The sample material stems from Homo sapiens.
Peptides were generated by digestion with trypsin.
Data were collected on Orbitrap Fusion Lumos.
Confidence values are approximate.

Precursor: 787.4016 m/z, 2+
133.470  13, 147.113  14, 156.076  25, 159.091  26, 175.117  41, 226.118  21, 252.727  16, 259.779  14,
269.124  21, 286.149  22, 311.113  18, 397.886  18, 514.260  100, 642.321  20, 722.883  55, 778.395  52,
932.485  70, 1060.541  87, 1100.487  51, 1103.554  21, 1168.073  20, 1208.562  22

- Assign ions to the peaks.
  - 175.117: y1 +R
- 932.485: y8
- 1060.541: y9 +Q
- 722.883: y12++ +RLD
- 286.149: b2 +ER
- 514.260: b4 +LD
- 642.321: b5 +Q
- 1100.487: b9
- 269.124: b2-NH3
- 778.395: precursor-H2O++
- 226.118: int. QP

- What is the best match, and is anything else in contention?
  ERLDQPMTEIVSR
Match confidence: 99%
Other possibilities: none found

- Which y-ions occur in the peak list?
  y1, y8, y9 and y12.

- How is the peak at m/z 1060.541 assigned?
  The peak at m/z 1060.541 comes from y9, that is, the last 9 residues (QPMTEIVSR), charge 1+.

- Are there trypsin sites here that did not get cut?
  It contains 1, located after R2.